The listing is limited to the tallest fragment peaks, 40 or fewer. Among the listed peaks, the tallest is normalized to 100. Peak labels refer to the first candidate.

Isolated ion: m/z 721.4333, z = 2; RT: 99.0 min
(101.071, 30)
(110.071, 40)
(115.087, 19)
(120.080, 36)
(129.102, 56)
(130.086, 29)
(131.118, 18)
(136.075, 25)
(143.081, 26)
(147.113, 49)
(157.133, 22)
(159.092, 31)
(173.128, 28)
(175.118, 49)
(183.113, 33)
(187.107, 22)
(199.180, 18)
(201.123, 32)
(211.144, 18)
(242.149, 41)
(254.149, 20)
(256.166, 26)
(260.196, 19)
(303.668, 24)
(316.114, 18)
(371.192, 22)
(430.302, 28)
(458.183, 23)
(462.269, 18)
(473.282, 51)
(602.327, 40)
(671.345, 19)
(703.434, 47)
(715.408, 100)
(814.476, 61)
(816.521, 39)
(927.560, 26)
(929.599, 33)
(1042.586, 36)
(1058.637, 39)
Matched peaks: immonium Q at 101.071, a2 at 115.087, y1-H2O at 129.102, y1-NH3 at 130.086, b2 at 143.081, y1 at 147.113, b3 at 256.166, y2 at 260.196, int(LQE) at 371.192, y4 at 430.302, y6 at 703.434, y7 at 816.521, y8 at 929.599, y9 at 1058.637
Possible peptides: {"AALQELLSK(+58.01)GLIK": 0.75, "something else": 0.25}

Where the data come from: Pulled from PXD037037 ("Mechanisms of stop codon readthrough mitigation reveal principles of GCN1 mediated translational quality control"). The study's record names Caenorhabditis elegans and Homo sapiens. Digestion was done with trypsin. Fragment spectra were generated by HCD and measured on Q Exactive HF.